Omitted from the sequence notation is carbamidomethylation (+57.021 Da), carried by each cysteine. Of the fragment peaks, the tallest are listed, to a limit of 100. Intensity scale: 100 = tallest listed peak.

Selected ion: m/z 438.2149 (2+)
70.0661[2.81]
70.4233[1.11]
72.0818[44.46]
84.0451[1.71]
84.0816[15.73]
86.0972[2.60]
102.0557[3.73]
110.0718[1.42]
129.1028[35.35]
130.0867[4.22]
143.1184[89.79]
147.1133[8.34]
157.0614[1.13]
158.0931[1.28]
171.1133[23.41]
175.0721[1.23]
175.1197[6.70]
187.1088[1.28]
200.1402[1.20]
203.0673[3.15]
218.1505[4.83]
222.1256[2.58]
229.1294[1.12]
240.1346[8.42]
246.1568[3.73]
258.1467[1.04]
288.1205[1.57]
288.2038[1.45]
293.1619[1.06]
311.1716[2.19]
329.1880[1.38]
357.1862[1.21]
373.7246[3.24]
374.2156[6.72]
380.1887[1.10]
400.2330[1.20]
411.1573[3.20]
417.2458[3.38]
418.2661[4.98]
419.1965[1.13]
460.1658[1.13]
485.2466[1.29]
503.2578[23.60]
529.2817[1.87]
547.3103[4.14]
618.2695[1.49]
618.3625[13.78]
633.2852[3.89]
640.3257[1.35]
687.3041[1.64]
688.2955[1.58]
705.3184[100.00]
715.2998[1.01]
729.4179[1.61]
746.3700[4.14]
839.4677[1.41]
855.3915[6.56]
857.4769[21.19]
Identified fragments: 72.0818 is immonium V, 84.0451 is immonium E-H2O, 102.0557 is immonium E, 143.1184 is a2, 158.0931 is y1-NH3, 171.1133 is b2, 175.0721 is SD-CO internal, 175.1197 is y1, 187.1088 is VS internal, 203.0673 is SD internal, 229.1294 is y2-NH3, 240.1346 is b3-H2O, 246.1568 is y2, 258.1467 is b3, 357.1862 is y3-NH3, 374.2156 is y3, 460.1658 is SDEQ internal, 485.2466 is y4-H2O, 503.2578 is y4, 687.3041 is y6-H2O, 688.2955 is y6-NH3, 705.3184 is y6
Assignment: AVSDEQAR
Match confidence: near certain, 99%
Competing matches: n/a
Calculated monoisotopic mass: 874.4145 Da; Bonds covered: 6 of 7; Precursor neutral mass: 874.415 Da

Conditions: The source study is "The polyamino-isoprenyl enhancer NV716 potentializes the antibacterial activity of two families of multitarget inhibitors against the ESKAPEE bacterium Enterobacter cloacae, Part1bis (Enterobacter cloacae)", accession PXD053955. The sample was taken from Enterobacter cloacae. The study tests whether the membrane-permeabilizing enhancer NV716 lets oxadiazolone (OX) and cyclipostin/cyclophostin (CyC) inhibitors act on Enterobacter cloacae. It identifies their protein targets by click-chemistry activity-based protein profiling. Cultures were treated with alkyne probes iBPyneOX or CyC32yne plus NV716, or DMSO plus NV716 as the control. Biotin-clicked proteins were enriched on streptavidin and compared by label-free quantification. The sample: strain: ATCC 23355; material: cell lysate; extract: streptavidin enrichment of click-labelled proteins. Peptides were generated by digestion with trypsin. The mass spectrometer used for acquisition was Q Exactive Plus. The software merged each recognised isotope cluster into one peak at charge 1.